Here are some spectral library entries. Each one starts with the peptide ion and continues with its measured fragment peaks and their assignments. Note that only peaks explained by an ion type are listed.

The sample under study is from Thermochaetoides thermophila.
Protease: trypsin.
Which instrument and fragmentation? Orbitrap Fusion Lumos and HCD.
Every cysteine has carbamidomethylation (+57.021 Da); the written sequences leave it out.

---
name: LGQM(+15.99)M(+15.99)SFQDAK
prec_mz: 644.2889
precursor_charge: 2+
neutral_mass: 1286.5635
ions:
  200.1400: 16.4  # y2-H2O
  218.1497: 100.0  # y2
  299.1714: 34.5  # b3
  333.1771: 54.5  # y3
  446.2080: 23.6  # b4
  461.2367: 24.4  # y4
  495.2059: 26.2  # y8++
  550.2321: 36.7  # y9-H2O++
  555.7456: 18.6  # y10-CH4SO++
  587.7477: 40.3  # y10++
  608.3043: 19.8  # y5
  612.2935: 33.5  # p-CH4SO++
  695.3388: 60.1  # y6
  842.3749: 81.1  # y7
  925.4136: 72.3  # y8-CH4SO
  989.4101: 59.3  # y8
  1110.4856: 31.7  # y10-CH4SO
Confidence: 0.99

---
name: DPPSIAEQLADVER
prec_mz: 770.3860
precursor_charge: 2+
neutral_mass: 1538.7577
ions:
  185.0920: 52.1  # a2
  201.1236: 2.8  # SI internal
  213.0869: 26.2  # b2
  272.1605: 2.0  # SIA internal
  280.1653: 5.9  # PSI-H2O internal
  292.1291: 8.0  # b3-H2O
  298.1764: 2.9  # PSI internal
  304.1618: 3.7  # y2
  310.1399: 12.8  # b3
  379.1614: 17.2  # b4-H2O
  395.2297: 3.2  # PPSI internal
  397.1723: 10.6  # b4
  403.2304: 15.6  # y3
  466.2647: 2.1  # PPSIA internal
  482.2612: 2.4  # a5
  492.2455: 10.6  # b5-H2O
  510.2564: 4.4  # b5
  518.2573: 8.3  # y4
  581.2931: 10.0  # b6
  589.2942: 14.6  # y5
  664.3464: 12.3  # y12++
  692.3266: 2.2  # b7-H2O
  702.3776: 11.5  # y6
  703.8674: 2.6  # y13-H2O++
  710.3360: 4.4  # b7
  712.8723: 32.9  # y13++
  761.3809: 2.7  # p-H2O++
  812.4230: 2.0  # y7-H2O
  813.4077: 3.2  # y7-NH3
  830.4362: 15.7  # y7
  838.3911: 3.0  # b8
  941.4697: 3.0  # y8-H2O
  951.4794: 4.8  # b9
  959.4786: 37.0  # y8
  1013.4874: 1.7  # y9-NH3
  1022.5190: 2.6  # b10
  1030.5157: 90.5  # y9
  1143.6000: 22.2  # y10
  1212.6155: 2.1  # y11-H2O
  1230.6306: 31.5  # y11
  1309.6661: 5.4  # y12-H2O
  1327.6829: 100.0  # y12
Confidence: 0.99

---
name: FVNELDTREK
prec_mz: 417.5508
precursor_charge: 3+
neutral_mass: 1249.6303
ions:
  219.1487: 100.0  # a2
  247.1437: 68.8  # b2
  343.1726: 31.8  # b3-H2O
  502.7528: 21.3  # y8++
  533.3036: 49.2  # y4
  648.3311: 57.5  # y5
  761.4144: 55.3  # y6
  890.4545: 16.0  # y7
Confidence: 0.99